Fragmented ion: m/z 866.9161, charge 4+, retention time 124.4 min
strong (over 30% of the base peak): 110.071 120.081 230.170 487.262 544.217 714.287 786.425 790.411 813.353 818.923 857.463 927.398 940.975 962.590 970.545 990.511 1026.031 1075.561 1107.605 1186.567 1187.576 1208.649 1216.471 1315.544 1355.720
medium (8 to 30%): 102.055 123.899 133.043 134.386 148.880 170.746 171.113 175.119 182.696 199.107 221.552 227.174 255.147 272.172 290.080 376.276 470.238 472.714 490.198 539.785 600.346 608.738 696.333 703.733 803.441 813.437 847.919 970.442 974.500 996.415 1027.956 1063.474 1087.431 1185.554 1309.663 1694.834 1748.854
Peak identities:
- y7, 857.463
- b10, 1216.471
- y6, 786.425
- y19++, 1075.561
- b7, 813.353
- b8, 927.398
- y16++, 940.975
- y10, 1208.649
- y9, 1107.605
- y11, 1355.720
- y4, 487.262
- y17++, 990.511
- y13++, 790.411
- y18++, 1026.031
- y8, 970.545
- immonium H, 110.071
- b11, 1315.544
- b9++, 544.217
- b6, 714.287
- immonium F, 120.081
- b10++, 608.738
- y14++, 847.919
- b9, 1087.431
- y5, 600.346
- internal TP, 199.107
- y1, 175.119
- y14, 1694.834
- y2, 272.172
- immonium E, 102.055
- internal VA, 171.113
- immonium C(cam), 133.043
- y4-NH3, 470.238
- internal C(+57.02)E, 290.080
- y2-NH3, 255.147
Rank 1: ANEFHDVNC(+57.02)EVVAVSVDSHFTHLAWINTPR (high, 99%)
Calculated monoisotopic mass: 3463.6368 Da | Bond coverage: 21 of 29 | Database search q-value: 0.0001 | Protein: Thioredoxin-dependent peroxide reductase, mitochondrial (PRDX3, A0ABI7WRS3) | Residues: 120-149

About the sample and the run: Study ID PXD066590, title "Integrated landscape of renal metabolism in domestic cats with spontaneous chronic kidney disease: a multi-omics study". The sample analysed here came from Felis catus. The digesting enzyme was trypsin. Tandem mass spectra were obtained on Orbitrap Fusion Lumos.